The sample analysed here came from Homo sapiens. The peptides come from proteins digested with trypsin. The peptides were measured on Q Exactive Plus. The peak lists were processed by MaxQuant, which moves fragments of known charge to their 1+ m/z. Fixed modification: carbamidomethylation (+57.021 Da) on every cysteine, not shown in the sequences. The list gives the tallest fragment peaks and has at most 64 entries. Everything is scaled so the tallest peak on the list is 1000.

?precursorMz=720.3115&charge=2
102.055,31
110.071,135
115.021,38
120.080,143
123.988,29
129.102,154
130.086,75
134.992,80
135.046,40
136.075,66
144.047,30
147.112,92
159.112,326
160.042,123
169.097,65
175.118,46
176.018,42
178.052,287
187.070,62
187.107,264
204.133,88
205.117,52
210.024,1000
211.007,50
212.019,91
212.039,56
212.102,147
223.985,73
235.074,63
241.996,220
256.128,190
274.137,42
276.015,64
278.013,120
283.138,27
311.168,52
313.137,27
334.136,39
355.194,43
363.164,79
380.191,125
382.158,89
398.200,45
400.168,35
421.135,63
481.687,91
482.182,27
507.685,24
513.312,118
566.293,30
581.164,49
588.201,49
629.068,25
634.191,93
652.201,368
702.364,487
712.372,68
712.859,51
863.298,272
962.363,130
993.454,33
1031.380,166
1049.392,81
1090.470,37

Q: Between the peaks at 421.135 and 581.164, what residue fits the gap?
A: The distance between the peaks is 160.029, which fits the residue mass of cysteine (C) with carbamidomethylation, 160.031.

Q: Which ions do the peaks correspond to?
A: 205.12: y2, 235.07: b2, 421.14: b4, 581.16: b5, 652.20: b6, 863.30: b8, 962.36: b9, 1049.39: b10, 187.11: y2-H2O, 274.14: y3-H2O, 588.20: b6-CH4SO, 634.19: b6-H2O, 1031.38: b10-H2O, 283.14: APN internal, 311.17: PNV internal, 398.20: PNVS internal, 102.06: E immonium

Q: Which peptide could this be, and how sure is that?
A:
  M[+15.9949]SGECAPNVSVSVS (confidence 99%)

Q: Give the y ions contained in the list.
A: y2.

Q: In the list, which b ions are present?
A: b2, b4, b5, b6, b8, b9 and b10.